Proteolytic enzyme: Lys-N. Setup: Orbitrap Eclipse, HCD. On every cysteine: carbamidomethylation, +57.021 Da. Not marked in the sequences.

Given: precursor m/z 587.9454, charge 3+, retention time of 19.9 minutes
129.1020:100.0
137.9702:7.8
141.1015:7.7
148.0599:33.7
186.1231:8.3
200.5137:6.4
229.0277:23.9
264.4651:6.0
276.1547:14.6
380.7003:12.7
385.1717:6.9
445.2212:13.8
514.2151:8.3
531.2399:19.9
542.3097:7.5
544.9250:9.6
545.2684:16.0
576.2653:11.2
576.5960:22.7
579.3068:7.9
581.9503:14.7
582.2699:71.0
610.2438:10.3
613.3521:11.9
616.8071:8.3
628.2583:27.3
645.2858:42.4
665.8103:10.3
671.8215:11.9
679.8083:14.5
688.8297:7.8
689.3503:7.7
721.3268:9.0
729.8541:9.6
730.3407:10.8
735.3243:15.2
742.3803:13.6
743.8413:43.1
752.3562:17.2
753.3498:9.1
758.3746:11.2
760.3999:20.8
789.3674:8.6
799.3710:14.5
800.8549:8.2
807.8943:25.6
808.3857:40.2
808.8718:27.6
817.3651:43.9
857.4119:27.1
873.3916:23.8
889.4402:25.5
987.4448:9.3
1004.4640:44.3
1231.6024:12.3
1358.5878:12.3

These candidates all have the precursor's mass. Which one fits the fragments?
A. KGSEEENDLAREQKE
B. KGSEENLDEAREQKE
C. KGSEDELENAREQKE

Answer: B
b and y ions that find a matching peak: 12 for A, 18 for B and 10 for C.

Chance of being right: 99%
Marked peaks: 148.0599 -> y1 | 276.1547 -> y2 | 689.3503 -> y5 | 760.3999 -> y6 | 380.7003 -> y6++ | 889.4402 -> y7 | 445.2212 -> y7++ | 1004.4640 -> y8 | 1231.6024 -> y10 | 817.3651 -> y14++ | 186.1231 -> b2 | 531.2399 -> b5 | 645.2858 -> b6 | 758.3746 -> b7 | 873.3916 -> b8 | 679.8083 -> b12++ | 743.8413 -> b13++ | 807.8943 -> b14++ | 742.3803 -> y6-H2O | 987.4448 -> y8-NH3 | 671.8215 -> y11-H2O++ | 385.1717 -> b4-NH3 | 514.2151 -> b5-NH3 | 628.2583 -> b6-NH3 | 735.3243 -> b13-NH3++ | 799.3710 -> b14-NH3++ | 581.9503 -> p-H2O+++ | 582.2699 -> p-NH3+++